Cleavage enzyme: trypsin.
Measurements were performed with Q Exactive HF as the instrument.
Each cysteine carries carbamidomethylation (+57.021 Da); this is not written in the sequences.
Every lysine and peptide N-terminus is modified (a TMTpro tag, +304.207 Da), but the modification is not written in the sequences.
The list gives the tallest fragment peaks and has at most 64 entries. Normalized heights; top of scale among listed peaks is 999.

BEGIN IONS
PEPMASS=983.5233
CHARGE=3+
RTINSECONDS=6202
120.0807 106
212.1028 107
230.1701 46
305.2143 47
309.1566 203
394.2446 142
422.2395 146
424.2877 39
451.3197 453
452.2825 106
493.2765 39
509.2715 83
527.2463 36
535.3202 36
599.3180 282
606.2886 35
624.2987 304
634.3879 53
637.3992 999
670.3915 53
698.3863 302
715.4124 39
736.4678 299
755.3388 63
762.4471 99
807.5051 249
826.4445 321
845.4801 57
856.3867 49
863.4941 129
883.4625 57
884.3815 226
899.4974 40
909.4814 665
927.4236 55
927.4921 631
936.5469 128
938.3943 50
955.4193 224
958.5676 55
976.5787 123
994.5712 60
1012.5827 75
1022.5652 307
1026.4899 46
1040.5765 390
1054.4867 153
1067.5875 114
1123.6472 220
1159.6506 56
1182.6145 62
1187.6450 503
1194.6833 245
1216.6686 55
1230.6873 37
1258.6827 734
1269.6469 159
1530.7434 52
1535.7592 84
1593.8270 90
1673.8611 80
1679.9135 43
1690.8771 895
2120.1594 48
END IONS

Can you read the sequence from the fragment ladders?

At charge 3+, a precursor m/z of 983.5233 gives a neutral mass of 2947.548 Da.

y ladder (C-terminus first), start = water + proton (19.018):
y1 451.3197: +432.3019 = K(+304.21)
y2 637.3992: +186.0795 = W
y3 736.4678: +99.0686 = V
y4 807.5051: +71.0373 = A
y5 936.5469: +129.0418 = E
y6 1067.5875: +131.0406 = M
y7 1182.6145: +115.0270 = D
y8 1269.6469: +87.0324 = S
y 1593.8270: +324.1801 = residues left unassigned
y 1690.8771: +97.0501 = P
MH+ - last y ion: 1257.68 = residues left unassigned

In the b series, reading runs from the N-terminus and begins at a proton (1.007):
b1 452.2825: +451.2752 = F with the terminal +304.21
b2 599.3180: +147.0355 = M(+15.99)
b3 698.3863: +99.0683 = V
b4 826.4445: +128.0582 = Q
b5 927.4921: +101.0476 = T
b6 1040.5765: +113.0844 = L/I
b7 1187.6450: +147.0685 = F
b8 1258.6827: +71.0377 = A
b 1679.9135: +421.2308 = residues left unassigned

These steps get as far as FM(+15.99)VQTLFAP[gap 324.1801]SDMEAVWK, leaving the gaps open. Any L could be I.

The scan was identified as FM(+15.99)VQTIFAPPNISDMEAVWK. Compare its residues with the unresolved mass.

Gap 324.1801 -> PNI (324.180)
Calculated mass 2947.547 Da; observed 2947.548 Da.

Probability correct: 0.99
Explained peaks: 637.3992 y2; 1690.8771 y12; 1258.6827 b8; 909.4814 b5-H2O; 927.4921 b5; 1187.6450 b7; 451.3197 y1; 1040.5765 b6; 826.4445 b4; 1022.5652 b6-H2O; 624.2987 int(PPNISD); 698.3863 b3; 736.4678 y3; 599.3180 b2; 807.5051 y4; 1194.6833 b8-CH4SO; 1123.6472 b7-CH4SO; 309.1566 int(PPN); 1269.6469 y8; 422.2395 int(PPNI); 863.4941 b5-CH4SO; 936.5469 y5; 976.5787 b6-CH4SO; 1067.5875 y6; 212.1028 int(PN); 452.2825 b1; 120.0807 imm F; 762.4471 b4-CH4SO; 1593.8270 y11; 509.2715 int(PPNIS); 1673.8611 y12-NH3; 1012.5827 a6; 1182.6145 y7; 1159.6506 a7; 634.3879 b3-CH4SO; 670.3915 a3; 305.2143 tag ion; 1679.9135 b12; 899.4974 a5; 424.2877 a1; 1230.6873 a8; 527.2463 int(PNISD); 535.3202 b2-CH4SO